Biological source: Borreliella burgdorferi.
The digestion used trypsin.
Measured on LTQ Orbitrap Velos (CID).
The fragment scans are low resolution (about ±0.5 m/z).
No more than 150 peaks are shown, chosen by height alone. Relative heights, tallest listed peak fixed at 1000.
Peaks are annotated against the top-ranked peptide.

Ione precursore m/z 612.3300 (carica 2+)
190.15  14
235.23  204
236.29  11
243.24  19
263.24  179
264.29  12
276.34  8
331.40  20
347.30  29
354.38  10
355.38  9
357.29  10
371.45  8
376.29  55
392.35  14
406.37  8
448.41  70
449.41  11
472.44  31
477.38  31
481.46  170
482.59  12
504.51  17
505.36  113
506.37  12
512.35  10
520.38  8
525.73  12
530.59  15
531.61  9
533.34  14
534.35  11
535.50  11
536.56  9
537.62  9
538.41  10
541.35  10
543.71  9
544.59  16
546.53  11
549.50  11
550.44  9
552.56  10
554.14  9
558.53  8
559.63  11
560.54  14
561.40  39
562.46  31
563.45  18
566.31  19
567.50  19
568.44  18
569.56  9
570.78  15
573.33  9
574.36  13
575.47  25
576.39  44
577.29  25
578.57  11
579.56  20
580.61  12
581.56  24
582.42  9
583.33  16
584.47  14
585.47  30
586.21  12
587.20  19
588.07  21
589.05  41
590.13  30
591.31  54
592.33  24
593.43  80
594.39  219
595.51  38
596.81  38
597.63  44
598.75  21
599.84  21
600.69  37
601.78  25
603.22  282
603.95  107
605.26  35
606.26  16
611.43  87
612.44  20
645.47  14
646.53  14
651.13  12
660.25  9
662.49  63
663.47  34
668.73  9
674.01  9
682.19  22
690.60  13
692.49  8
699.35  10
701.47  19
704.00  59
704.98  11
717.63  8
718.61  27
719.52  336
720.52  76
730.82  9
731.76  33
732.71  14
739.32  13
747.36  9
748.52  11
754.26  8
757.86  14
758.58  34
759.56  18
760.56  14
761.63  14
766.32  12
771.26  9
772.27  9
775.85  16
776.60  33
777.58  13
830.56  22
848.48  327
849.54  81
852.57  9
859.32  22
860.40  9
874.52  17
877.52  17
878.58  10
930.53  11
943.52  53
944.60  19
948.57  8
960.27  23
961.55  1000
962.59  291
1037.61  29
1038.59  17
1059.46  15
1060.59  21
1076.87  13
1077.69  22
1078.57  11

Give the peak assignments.
961.55 y9; 719.52 y7; 848.48 y8; 962.59 y9 isotope; 603.22 precursor-H2O^2; 235.23 a2; 263.24 b2; 481.46 y9^2; 505.36 b4; 849.54 y8 isotope; 720.52 y7 isotope; 448.41 y4; 662.49 y6; 376.29 b3; 943.52 y9-H2O; 561.40 y5; 758.58 b7-H2O; 663.47 b6; 776.60 b7; 477.38 a4; 347.30 y3; 1077.69 b10; 830.56 y8-H2O; 944.60 y9-H2O isotope; 759.56 b7-H2O isotope; 777.58 b7 isotope; 506.37 b4 isotope; 1078.57 b10 isotope; 449.41 y4 isotope

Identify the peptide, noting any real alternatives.
1. YVLEGTLTAEK | secure

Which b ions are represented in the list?
b2, b3, b4, b6, b7 and b10.

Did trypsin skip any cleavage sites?
No missed cleavages.

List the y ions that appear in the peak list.
y3, y4, y5, y6, y7, y8 and y9.